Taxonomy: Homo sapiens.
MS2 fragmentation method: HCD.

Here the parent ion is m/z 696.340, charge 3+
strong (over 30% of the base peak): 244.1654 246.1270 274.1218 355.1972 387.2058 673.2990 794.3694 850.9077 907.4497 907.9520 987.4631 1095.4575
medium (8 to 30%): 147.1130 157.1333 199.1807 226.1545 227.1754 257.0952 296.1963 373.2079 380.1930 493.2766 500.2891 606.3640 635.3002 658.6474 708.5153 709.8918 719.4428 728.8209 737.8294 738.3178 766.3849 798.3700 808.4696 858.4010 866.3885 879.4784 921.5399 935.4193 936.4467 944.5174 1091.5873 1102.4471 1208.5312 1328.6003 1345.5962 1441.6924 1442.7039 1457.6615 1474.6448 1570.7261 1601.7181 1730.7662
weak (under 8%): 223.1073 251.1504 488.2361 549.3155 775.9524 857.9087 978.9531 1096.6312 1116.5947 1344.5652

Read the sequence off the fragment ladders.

Precursor at m/z 696.340 and 3+, hence neutral mass 2085.998 Da.

Take water plus a proton (19.018) as the start and read the y series from the C-terminus:
y1 147.1130: +128.0952 = K
y2 244.1654: +97.0524 = P
y3 373.2079: +129.0425 = E
y4 488.2361: +115.0282 = D
y5 635.3002: +147.0641 = F
y6 798.3700: +163.0698 = Y
y7 935.4193: +137.0493 = H
y8 1095.4575: +160.0382 = C(+57.02)
y9 1208.5312: +113.0737 = L/I
y10 1345.5962: +137.0650 = H
y11 1474.6448: +129.0486 = E
Delta mass, final y ion to intact peptide (MH+): 612.36 = unidentified residues

b series, read from the N-terminus, starting from a proton (1.007):
b2 274.1218: +273.1145 = a gap consistent with C(+57.02) + L/I, or S + W
b3 387.2058: +113.0840 = L/I
b4 500.2891: +113.0833 = L/I
b(n) 879.4784: +379.1893 = unidentified residues

The complement of y 1474.6448 lies 113.08 from b 500.2891: L/I

From these steps alone: {273.1145}LLLEHLC[+57.0215]HYFDEPK. Leu and Ile weigh the same, so both are written L.

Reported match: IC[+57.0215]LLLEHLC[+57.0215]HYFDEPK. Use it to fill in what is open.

273.1145 = IC[+57.0215] (calculated 273.115)
Peptide mass: 2086.002 Da (calculated).

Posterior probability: 99%
Matched peaks:
147.1130 y1
199.1807 internal-LL-CO
226.1545 y2-H2O
227.1754 internal-LL
244.1654 y2
246.1270 a2
251.1504 internal-HL
274.1218 b2
355.1972 y3-H2O
373.2079 y3
380.1930 internal-LEH
387.2058 b3
488.2361 y4
493.2766 internal-LLEH
500.2891 b4
635.3002 y5
658.6474 y15+++
673.2990 y10++
728.8209 y11-H2O++
737.8294 y11++
794.3694 y12++
798.3700 y6
850.9077 y13++
857.9087 b13++
879.4784 b7
907.4497 y14++
907.9520 y14++ 13C
935.4193 y7
978.9531 y15-NH3++
987.4631 y15++
1095.4575 y8
1208.5312 y9
1345.5962 y10
1474.6448 y11